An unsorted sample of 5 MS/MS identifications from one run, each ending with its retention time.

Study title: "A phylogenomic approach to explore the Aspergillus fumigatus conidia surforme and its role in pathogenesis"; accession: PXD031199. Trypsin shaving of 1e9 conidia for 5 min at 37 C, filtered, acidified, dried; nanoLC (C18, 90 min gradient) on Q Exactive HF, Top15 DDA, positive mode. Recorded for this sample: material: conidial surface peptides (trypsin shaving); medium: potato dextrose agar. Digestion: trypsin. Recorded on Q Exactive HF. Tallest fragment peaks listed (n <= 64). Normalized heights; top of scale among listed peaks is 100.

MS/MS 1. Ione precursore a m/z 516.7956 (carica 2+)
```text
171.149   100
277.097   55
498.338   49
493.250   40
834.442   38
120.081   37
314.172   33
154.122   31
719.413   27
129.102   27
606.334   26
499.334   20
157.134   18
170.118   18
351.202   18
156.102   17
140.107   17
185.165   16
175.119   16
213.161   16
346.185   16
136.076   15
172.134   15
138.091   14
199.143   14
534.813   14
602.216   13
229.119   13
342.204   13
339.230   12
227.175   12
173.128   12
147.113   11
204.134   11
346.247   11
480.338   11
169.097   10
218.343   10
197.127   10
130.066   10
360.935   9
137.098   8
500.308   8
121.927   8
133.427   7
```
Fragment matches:
* 175.119 = y1
* 346.185 = y4
* 493.250 = y5
* 606.334 = y6
* 719.413 = y7
* 834.442 = y8
* 199.143 = b2
* 314.172 = b3
* 171.149 = a2
* 342.204 = int(DLI)
* 120.081 = imm. F
Proposed sequence: VVDLIFGGGR (99%)
tR = 53.1 min

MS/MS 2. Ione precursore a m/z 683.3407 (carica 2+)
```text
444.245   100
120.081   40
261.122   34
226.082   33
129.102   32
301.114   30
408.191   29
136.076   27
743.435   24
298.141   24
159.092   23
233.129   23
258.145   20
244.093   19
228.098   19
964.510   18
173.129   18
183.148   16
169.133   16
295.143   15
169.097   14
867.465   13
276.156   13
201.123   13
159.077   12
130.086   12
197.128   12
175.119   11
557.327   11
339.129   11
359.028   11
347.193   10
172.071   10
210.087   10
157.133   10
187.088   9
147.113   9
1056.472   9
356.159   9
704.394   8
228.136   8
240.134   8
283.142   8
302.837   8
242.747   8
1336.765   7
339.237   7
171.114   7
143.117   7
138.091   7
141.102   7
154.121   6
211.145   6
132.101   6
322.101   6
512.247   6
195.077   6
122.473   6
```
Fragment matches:
* 147.113 = y1
* 276.156 = y2
* 347.193 = y3
* 444.245 = y4
* 557.327 = y5
* 704.394 = y6
* 867.465 = y7
* 964.510 = y8
* 244.093 = b2
* 301.114 = b3
* 129.102 = y1-H2O
* 130.086 = y1-NH3
* 258.145 = y2-H2O
* 226.082 = b2-H2O
* 141.102 = int(PA-CO)
* 159.077 = int(GT)
* 169.097 = int(PA)
* 172.071 = int(NG)
* 183.148 = int(LP-CO)
* 211.145 = int(LP)
* 233.129 = int(PY-CO)
* 261.122 = int(PY)
* 298.141 = int(PAE)
* 408.191 = int(PYF)
* 120.081 = imm. F
* 136.076 = imm. Y
Proposed sequence: [Acetyl]-SNGTPYFLPAEK (99%)
tR = 52.4 min

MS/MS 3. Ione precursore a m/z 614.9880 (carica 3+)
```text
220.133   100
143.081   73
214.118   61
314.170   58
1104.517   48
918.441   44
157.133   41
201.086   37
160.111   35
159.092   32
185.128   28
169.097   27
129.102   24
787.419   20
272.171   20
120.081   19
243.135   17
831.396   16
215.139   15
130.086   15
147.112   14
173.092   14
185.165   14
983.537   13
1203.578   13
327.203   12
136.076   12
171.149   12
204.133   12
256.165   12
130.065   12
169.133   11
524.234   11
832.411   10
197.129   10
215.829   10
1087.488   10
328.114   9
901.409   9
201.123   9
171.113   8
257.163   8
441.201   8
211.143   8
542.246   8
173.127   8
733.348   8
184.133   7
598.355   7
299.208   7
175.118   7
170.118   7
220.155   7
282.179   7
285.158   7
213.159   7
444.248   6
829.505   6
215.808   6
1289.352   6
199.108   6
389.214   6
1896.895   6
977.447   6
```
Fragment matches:
* 147.112 = y1
* 204.133 = y2
* 389.214 = y4
* 831.396 = y8
* 918.441 = y9
* 1104.517 = y10
* 1203.578 = y11
* 143.081 = b2
* 214.118 = b3
* 327.203 = b4
* 129.102 = y1-H2O
* 130.086 = y1-NH3
* 901.409 = y9-NH3
* 1087.488 = y10-NH3
* 299.208 = a4
* 256.165 = int(AAL)
* 314.170 = int(LAE)
* 159.092 = imm. W
Proposed sequence: AAALAELVWSGNRDANGK (99%)
tR = 52.4 min

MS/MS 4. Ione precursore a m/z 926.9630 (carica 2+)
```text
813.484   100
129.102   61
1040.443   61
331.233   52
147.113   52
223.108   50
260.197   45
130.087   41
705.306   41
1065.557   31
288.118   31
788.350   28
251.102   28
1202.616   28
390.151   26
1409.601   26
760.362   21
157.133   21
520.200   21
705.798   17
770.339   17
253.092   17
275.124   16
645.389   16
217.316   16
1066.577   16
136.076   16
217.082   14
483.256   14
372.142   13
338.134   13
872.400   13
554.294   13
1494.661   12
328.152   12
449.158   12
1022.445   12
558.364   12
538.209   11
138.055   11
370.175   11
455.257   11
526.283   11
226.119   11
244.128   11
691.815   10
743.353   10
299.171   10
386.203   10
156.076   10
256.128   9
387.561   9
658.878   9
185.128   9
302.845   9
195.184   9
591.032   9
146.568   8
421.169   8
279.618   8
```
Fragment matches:
* 147.113 = y1
* 260.197 = y2
* 331.233 = y3
* 558.364 = y6
* 645.389 = y7
* 813.484 = y9
* 1065.557 = y11
* 1202.616 = y12
* 251.102 = b2
* 338.134 = b3
* 538.209 = b5
* 788.350 = b7
* 1040.443 = b9
* 1409.601 = b14
* 705.306 = b14++
* 129.102 = y1-H2O
* 130.087 = y1-NH3
* 449.158 = b4-H2O
* 520.200 = b5-H2O
* 770.339 = b7-H2O
* 1022.445 = b9-H2O
* 223.108 = a2
* 760.362 = a7
* 157.133 = int(AL-CO)
* 185.128 = int(AL)
* 217.082 = int(SE)
* 253.092 = int(HD)
* 256.128 = int(PAS)
* 275.124 = int(HH)
* 288.118 = int(SEA)
* 299.171 = int(GGIA)
* 390.151 = int(HHD)
* 483.256 = int(PASGGI)
* 136.076 = imm. Y
Proposed sequence: SYSEALHHDPASGGIALK (99%)
tR = 42.4 min

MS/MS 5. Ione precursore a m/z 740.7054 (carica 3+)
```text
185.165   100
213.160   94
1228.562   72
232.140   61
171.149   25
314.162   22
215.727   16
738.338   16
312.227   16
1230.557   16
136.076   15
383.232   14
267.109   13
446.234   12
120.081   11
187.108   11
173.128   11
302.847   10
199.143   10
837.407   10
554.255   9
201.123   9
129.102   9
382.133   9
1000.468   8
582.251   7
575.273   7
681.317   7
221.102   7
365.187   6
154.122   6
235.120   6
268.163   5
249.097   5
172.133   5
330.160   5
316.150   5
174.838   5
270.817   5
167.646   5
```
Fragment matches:
* 232.140 = y2
* 446.234 = y4
* 575.273 = y5
* 738.338 = y6
* 837.407 = y7
* 1000.468 = y8
* 1228.562 = y10
* 213.160 = b2
* 312.227 = b3
* 185.165 = a2
* 171.149 = int(VV-CO)
* 173.128 = int(SI-CO)
* 187.108 = int(VS)
* 199.143 = int(VV)
* 201.123 = int(SI)
* 235.120 = int(HP)
* 249.097 = int(EH-H2O)
* 267.109 = int(EH)
* 316.150 = int(SID)
* 382.133 = int(DEH)
* 136.076 = imm. Y
Proposed sequence: VLVVSIDEHPMYVYEVDGR (99%)
tR = 56.6 min